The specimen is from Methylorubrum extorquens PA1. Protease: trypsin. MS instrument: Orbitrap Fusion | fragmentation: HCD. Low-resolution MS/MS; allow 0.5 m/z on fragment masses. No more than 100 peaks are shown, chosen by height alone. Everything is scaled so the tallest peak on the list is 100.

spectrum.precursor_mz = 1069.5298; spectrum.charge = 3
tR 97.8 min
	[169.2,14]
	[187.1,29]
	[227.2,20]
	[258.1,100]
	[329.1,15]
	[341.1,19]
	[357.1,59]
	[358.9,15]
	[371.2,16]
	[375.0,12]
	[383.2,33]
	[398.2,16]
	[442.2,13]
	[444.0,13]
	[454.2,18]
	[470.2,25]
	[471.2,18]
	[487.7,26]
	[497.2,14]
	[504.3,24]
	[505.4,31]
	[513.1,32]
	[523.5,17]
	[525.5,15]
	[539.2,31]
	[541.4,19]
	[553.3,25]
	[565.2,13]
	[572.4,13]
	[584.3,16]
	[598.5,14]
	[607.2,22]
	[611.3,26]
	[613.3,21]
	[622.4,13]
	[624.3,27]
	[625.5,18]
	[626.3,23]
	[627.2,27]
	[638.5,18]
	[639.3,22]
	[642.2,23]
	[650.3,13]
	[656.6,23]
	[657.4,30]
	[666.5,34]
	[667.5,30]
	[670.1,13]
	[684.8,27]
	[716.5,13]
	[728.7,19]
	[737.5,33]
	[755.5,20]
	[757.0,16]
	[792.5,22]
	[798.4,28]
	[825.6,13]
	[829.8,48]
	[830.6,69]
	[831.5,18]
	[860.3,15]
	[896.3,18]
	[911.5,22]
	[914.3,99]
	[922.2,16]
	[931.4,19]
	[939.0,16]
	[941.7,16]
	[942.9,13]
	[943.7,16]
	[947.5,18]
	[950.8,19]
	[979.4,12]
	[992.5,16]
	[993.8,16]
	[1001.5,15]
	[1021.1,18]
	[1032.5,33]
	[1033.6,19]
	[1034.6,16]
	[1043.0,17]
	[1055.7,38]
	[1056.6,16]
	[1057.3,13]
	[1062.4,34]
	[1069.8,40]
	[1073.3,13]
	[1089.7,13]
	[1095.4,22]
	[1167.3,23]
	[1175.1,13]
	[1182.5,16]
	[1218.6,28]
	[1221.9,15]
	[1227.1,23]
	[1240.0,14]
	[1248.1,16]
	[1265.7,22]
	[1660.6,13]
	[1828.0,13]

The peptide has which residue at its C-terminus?
Residue: lysine (K).

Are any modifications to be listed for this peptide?
Negative.

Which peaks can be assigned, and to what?
mz,ion
504.3,y4
830.6,y6
931.4,y7
1032.5,y8
829.8,y14++
914.3,y16++
187.1,b2
258.1,b3
357.1,b4
470.2,b5
755.5,b8
650.3,y5-NH3
169.2,b2-H2O
553.3,b6-H2O
666.5,b7-H2O
737.5,b8-H2O
831.5,y6 isotope
1033.6,y8 isotope

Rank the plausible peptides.
- DAAVLTLAPSAAGEIPAPTDEALTTYYENNK, 99%

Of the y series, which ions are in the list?
y4, y6, y7, y8, y14 and y16.

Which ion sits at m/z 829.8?
At m/z 829.8 the ion is y14++, which denotes the last 14 residues (PTDEALTTYYENNK), charge 2+.

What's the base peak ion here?
That peak, m/z 258.1, is b3: the first 3 residues (DAA), charge 1+.